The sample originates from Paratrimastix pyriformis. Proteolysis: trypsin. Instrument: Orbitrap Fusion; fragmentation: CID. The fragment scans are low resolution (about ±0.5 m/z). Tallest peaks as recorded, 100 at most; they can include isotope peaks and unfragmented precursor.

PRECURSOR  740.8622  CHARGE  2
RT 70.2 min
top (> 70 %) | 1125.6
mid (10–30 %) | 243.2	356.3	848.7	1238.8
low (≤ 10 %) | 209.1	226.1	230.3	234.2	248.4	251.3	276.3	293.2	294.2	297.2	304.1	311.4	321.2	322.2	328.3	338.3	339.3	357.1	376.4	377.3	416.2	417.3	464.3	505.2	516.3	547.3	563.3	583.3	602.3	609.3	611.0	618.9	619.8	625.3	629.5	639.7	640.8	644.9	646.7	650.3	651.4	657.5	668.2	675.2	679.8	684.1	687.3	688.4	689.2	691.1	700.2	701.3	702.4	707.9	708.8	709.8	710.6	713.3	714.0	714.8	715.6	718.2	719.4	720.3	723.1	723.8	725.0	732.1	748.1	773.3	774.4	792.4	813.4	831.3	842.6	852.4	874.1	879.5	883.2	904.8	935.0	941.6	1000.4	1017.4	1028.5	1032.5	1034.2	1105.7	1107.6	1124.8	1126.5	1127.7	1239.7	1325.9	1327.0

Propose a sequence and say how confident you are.
NQIPSQYWSTTR
Match probability: 0.99
Other contenders: none

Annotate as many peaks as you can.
{"464.3": "y(4)", "941.6": "y(7)", "1125.6": "y(9)", "563.3": "y(9)^2", "1238.8": "y(10)", "619.8": "y(10)^2", "243.2": "b(2)", "356.3": "b(3)", "1017.4": "b(8)", "226.1": "b(2)-17", "339.3": "b(3)-17", "732.1": "precursor-18^2", "357.1": "b(3) M+1", "1126.5": "y(9) M+1", "1239.7": "y(10) M+1"}

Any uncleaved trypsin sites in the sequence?
It has none.

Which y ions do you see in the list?
y4, y7, y9 and y10.

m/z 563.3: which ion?
For m/z 563.3, the assignment is y(9)^2: the last 9 residues (PSQYWSTTR), charge 2+.